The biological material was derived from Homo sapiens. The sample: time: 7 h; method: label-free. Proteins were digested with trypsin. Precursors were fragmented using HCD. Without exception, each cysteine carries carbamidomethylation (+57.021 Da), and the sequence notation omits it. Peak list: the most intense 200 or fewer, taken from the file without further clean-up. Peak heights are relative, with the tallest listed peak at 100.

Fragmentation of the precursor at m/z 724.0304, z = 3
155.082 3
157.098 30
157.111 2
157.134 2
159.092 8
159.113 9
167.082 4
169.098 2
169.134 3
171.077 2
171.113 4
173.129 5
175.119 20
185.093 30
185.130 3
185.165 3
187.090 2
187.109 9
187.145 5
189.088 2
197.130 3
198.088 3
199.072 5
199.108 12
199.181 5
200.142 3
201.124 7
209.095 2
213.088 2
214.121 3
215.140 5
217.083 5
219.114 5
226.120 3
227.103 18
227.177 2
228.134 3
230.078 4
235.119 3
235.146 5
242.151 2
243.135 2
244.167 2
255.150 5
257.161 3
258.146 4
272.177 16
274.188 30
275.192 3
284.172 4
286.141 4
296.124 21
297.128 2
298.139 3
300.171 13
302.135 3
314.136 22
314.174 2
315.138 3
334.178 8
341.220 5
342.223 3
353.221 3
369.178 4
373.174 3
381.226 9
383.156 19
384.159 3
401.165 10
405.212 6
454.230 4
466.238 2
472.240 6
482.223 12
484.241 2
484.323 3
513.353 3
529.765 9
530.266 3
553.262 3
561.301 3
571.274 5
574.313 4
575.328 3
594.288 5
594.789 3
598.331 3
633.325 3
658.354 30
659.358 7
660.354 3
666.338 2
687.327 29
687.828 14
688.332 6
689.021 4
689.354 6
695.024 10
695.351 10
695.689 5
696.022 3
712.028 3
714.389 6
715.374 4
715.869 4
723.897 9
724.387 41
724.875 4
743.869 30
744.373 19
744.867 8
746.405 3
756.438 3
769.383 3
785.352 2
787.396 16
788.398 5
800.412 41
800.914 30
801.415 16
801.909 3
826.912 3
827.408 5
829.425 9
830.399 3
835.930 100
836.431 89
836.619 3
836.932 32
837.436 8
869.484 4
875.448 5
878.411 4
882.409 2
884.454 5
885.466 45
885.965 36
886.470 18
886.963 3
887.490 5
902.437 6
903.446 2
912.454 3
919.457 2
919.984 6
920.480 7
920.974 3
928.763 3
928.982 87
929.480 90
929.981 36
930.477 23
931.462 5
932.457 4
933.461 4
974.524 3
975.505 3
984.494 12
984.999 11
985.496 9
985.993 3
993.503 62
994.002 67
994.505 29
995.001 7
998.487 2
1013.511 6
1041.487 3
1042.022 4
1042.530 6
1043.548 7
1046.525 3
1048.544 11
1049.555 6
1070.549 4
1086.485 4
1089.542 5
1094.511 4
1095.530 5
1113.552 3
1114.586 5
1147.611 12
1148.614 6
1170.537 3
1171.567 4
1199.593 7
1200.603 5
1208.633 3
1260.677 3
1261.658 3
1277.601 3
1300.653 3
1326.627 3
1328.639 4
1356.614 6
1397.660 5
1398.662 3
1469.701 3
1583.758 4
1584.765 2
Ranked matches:
1) SPESVALIWERDEPGTEVR (confidence 99%)
Chemical formula: C94H148N26O33; Share of listed intensity explained: 74%; Bond coverage: 15 of 18; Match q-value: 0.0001; Protein match: Acetyl-coenzyme A synthetase 2-like, mitochondrial (ACSS1, Q9NUB1); Taxon: Homo sapiens; Measured neutral mass: 2169.069 Da; Stretches of unproven order: R11-D12, G15-E17
Annotated peaks:
m/z 155.082: internal PG
m/z 157.098: a2
m/z 157.134: internal AL-CO
m/z 159.092: imm. W
m/z 159.113: internal SV-CO
m/z 167.082: b2-H2O
m/z 169.098: internal SV-H2O
m/z 171.113: internal VA
m/z 175.119: y1
m/z 185.093: b2
m/z 185.130: internal AL
m/z 187.109: internal SV
m/z 189.088: internal ES-CO
m/z 199.072: internal ES-H2O
m/z 199.108: internal PE-CO
m/z 199.181: internal LI-CO
m/z 217.083: internal ES
m/z 227.103: internal PE
m/z 227.177: internal LI
m/z 257.161: y2-NH3
m/z 258.146: internal SVA
m/z 272.177: internal IW-CO
m/z 274.188: y2
m/z 275.192: y2 isotope
m/z 286.141: a3
m/z 296.124: b3-H2O
m/z 297.128: b3-H2O isotope
m/z 300.171: internal IW
m/z 314.136: b3
m/z 315.138: b3 isotope
m/z 373.174: a4
m/z 383.156: b4-H2O
m/z 384.159: b4-H2O isotope
m/z 401.165: b4
m/z 482.223: b5-H2O
m/z 484.241: internal PESVA
m/z 529.765: y9²⁺
m/z 530.266: y9²⁺ isotope
m/z 553.262: b6-H2O
m/z 561.301: y5
m/z 571.274: b6
m/z 594.288: y10²⁺
m/z 594.789: y10²⁺ isotope
m/z 658.354: y6
m/z 659.358: y6 isotope
m/z 687.327: y11²⁺
m/z 687.828: y11²⁺ isotope
m/z 688.332: y11²⁺ 2nd isotope
m/z 695.024: y18³⁺
m/z 743.869: y12²⁺
m/z 744.373: y12²⁺ isotope
m/z 769.383: y7-H2O
m/z 787.396: y7
m/z 788.398: y7 isotope
m/z 800.412: y13²⁺
m/z 800.914: y13²⁺ isotope
m/z 801.415: y13²⁺ 2nd isotope
m/z 835.930: y14²⁺
m/z 836.431: y14²⁺ isotope
m/z 836.932: y14²⁺ 2nd isotope
m/z 837.436: y14²⁺ 3rd isotope
m/z 885.466: y15²⁺
m/z 885.965: y15²⁺ isotope
m/z 886.470: y15²⁺ 2nd isotope
m/z 919.984: y16-H2O²⁺
m/z 920.480: y16-H2O²⁺ isotope
m/z 920.974: y16-H2O²⁺ 2nd isotope
m/z 928.982: y16²⁺
m/z 929.480: y16²⁺ isotope
m/z 929.981: y16²⁺ 2nd isotope
m/z 930.477: y16²⁺ 3rd isotope
m/z 984.494: y17-H2O²⁺
m/z 984.999: y17-H2O²⁺ isotope
m/z 985.496: y17-H2O²⁺ 2nd isotope
m/z 985.993: y17-H2O²⁺ 3rd isotope
m/z 993.503: y17²⁺
m/z 994.002: y17²⁺ isotope
m/z 994.505: y17²⁺ 2nd isotope
m/z 995.001: y17²⁺ 3rd isotope
m/z 998.487: b18²⁺
m/z 1042.022: y18²⁺
m/z 1042.530: y18²⁺ isotope
m/z 1170.537: y10-NH3
m/z 1356.614: y11-NH3
m/z 1469.701: y12-NH3